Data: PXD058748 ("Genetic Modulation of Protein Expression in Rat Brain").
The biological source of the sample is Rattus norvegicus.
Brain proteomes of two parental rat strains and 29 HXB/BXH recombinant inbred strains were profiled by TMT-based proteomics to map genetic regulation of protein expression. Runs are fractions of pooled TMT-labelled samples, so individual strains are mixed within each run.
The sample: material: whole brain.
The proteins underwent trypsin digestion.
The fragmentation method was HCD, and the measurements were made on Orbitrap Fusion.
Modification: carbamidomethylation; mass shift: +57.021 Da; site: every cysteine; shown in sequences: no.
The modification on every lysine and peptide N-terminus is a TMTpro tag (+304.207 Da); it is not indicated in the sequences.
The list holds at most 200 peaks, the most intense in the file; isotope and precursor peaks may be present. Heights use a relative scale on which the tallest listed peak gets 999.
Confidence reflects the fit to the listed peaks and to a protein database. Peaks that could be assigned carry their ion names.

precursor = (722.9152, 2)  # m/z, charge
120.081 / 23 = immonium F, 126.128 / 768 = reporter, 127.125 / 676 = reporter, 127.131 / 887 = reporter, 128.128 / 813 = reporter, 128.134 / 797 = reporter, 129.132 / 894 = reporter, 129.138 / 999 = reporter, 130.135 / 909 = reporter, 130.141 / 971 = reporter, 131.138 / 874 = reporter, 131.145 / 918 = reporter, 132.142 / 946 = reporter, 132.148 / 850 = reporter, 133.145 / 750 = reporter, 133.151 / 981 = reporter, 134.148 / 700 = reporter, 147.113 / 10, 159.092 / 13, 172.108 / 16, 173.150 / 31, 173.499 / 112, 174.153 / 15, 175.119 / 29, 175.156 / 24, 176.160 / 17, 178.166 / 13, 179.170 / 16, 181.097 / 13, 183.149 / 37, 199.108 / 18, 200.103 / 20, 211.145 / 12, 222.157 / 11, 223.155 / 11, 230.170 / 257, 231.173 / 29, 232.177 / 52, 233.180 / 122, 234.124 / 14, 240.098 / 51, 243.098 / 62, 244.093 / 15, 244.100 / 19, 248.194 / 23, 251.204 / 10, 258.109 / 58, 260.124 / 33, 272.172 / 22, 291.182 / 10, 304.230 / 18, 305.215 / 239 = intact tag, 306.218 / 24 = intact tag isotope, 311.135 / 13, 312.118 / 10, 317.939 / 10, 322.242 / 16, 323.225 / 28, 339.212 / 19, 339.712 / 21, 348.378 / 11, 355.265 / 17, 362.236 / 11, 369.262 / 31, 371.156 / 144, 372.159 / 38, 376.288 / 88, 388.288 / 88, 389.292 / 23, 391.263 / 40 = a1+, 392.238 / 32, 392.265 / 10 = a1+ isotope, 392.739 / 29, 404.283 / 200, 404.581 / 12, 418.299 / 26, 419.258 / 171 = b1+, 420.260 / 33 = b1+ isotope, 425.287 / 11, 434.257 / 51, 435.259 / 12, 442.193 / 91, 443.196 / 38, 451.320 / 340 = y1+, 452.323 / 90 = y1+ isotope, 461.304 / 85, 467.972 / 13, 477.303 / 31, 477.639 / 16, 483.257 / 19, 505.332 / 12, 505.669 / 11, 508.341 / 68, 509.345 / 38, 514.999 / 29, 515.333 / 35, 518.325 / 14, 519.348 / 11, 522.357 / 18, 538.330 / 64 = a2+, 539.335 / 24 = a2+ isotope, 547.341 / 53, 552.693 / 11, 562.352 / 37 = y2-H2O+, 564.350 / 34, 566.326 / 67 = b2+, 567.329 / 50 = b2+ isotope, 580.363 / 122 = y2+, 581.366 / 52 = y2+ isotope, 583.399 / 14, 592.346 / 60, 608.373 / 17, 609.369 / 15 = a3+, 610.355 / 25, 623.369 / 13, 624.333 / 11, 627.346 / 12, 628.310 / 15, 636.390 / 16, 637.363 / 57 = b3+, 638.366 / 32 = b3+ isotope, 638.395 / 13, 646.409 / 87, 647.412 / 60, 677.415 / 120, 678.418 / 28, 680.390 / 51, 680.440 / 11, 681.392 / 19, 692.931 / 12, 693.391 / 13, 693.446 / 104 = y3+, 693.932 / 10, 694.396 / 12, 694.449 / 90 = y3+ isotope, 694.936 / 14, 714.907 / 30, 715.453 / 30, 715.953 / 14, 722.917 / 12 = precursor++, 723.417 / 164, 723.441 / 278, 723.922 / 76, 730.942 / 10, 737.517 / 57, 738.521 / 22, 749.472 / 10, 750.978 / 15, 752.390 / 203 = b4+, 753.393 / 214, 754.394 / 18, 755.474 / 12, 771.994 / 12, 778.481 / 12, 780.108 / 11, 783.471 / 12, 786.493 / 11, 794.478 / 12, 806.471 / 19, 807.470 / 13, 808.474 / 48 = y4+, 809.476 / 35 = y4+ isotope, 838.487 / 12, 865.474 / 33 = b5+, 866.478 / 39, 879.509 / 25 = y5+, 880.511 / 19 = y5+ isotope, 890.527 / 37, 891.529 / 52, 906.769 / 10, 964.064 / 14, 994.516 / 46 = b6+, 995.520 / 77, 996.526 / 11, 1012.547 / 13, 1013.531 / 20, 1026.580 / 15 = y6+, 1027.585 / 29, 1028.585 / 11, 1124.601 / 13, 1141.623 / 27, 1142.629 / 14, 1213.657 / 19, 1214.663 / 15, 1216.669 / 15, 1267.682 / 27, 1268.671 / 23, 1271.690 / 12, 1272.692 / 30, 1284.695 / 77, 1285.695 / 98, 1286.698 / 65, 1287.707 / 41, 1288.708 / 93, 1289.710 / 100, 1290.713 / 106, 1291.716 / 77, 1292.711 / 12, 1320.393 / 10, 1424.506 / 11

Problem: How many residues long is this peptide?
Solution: Length: 7 residues.

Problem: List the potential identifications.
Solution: NFADLEK (high)

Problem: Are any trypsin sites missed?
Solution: No.

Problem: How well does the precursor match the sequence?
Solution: The calculated value is m/z 722.9182, and the resulting error is -4.2 ppm.

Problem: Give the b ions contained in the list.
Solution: b1, b2, b3, b4, b5 and b6.

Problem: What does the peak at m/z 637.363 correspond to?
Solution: What appears at m/z 637.363 is b3+, namely the first 3 residues (NFA), charge 1+.